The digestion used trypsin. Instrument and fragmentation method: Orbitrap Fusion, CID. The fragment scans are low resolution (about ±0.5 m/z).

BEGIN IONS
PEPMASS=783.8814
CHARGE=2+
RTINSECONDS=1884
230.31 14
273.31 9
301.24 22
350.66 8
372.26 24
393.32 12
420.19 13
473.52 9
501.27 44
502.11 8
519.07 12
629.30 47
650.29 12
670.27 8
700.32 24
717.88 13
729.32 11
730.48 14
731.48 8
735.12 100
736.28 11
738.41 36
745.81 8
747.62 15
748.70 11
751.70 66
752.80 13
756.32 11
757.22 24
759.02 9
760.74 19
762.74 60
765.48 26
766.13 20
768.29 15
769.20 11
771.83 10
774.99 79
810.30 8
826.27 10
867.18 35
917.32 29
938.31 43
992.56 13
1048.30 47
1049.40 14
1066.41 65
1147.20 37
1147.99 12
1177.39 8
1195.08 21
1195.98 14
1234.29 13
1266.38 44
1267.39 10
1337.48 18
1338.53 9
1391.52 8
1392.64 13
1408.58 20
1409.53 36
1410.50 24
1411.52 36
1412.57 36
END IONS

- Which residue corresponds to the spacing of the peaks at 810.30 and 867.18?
  Taking the difference yields 56.88, in agreement with glycine (G), residue mass 57.02.

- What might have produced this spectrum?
  [+229.1629]-AAEQAGC[+57.0215]MVSASR
Probability: 0.99
Could also be: none

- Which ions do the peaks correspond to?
  273.31 a1 | 301.24 b1 | 372.26 b2 | 420.19 y4 | 501.27 b3 | 502.11 b3+i | 519.07 y5 | 629.30 b4 | 650.29 y6 | 700.32 b5 | 757.22 b6 | 774.99 parent-H2O²⁺ | 810.30 y7 | 867.18 y8 | 917.32 b7 | 938.31 y9 | 1048.30 b8 | 1049.40 b8+i | 1066.41 y10 | 1147.20 b9 | 1177.39 y11-H2O | 1234.29 b10 | 1266.38 y12 | 1267.39 y12+i | 1392.64 b12

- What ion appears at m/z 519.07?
  The ion observed at m/z 519.07 is y5. It represents the last 5 residues (VSASR), charge 1+.

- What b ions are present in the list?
  b1, b2, b3, b4, b5, b6, b7, b8, b9, b10 and b12.